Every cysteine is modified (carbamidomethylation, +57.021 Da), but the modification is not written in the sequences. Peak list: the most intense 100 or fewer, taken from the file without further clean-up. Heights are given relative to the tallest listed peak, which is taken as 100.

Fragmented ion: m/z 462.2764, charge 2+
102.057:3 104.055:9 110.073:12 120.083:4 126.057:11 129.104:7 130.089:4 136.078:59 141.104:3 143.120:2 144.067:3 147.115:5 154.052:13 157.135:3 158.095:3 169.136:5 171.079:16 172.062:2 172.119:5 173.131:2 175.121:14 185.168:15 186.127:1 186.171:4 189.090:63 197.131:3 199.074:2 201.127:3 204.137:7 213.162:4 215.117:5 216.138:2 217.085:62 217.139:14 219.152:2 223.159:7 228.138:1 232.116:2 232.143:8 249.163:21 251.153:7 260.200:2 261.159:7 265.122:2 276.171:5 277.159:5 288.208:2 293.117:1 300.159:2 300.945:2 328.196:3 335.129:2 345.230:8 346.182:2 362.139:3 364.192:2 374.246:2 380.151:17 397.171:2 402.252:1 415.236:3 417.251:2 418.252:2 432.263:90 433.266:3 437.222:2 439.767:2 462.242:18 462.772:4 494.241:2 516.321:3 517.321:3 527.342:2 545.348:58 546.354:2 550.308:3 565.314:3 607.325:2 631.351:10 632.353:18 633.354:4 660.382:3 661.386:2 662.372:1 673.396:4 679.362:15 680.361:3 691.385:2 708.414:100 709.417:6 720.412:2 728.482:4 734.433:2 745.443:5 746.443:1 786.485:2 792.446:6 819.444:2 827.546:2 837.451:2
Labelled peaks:
m/z 147.115: y1 +K
m/z 260.200: y2 +L
m/z 374.246: y3 +N
m/z 673.396: y6 +ADL
m/z 786.485: y7 +I
m/z 251.153: b2 +HI
m/z 437.222: b4 +AD
m/z 550.308: b5 +L
m/z 129.104: y1-H2O
m/z 130.089: y1-NH3
m/z 328.196: y6-H2O++
m/z 223.159: a2
m/z 110.073: imm(H)
ID: HIADLNLK [90%]
Precursor mass error: +15.8 ppm; Intensity explained: 7%; Bonds covered: 6 of 7; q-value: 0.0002; Species: Leuconostoc gelidum
Probably co-isolated: MLNYNIR (2+, m/z 462.25): y1 175.121, y2 288.208, y3 402.252, y4 565.314, y5 679.362, y6 792.446

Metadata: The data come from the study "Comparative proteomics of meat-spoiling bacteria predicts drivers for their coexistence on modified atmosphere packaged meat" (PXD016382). Experimental condition: material: bacterial cells; medium: meat simulation medium; time: exponential growth phase. For digestion, trypsin was used. Acquisition: HCD on Q Exactive HF-X.